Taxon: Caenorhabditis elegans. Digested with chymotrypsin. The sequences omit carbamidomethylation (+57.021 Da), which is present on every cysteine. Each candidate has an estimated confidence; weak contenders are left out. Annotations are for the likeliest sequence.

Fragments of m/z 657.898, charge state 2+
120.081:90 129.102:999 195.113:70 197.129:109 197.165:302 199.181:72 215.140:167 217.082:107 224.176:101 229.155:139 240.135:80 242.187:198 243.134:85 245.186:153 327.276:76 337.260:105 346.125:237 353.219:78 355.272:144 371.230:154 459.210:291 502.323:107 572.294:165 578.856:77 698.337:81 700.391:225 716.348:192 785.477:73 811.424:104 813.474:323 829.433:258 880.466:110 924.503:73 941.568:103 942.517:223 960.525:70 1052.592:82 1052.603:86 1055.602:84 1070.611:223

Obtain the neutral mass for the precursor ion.
It is 1313.781 Da, since (m/z − 1.00728) × 2 gives that value.

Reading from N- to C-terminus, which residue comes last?
Leucine or isoleucine, written L/I.

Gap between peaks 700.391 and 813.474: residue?
Gap 113.083: leucine or isoleucine (L/I), residue mass 113.084.

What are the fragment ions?
y2: 245.186
y4: 502.323
y8: 960.525
b2: 242.187
b3: 355.272
b6: 700.391
b7: 813.474
b8: 941.568
b9: 1070.611
y8-H2O: 942.517
y9-H2O: 1055.602
b2-H2O: 224.176
b3-H2O: 337.260
b9-H2O: 1052.603
a3: 327.276
a7: 785.477
internal SEE: 346.125
internal EIK-H2O: 353.219
internal EIK: 371.230
internal ISEE: 459.210

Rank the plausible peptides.
* KLISEEIKEIL - confident, 99%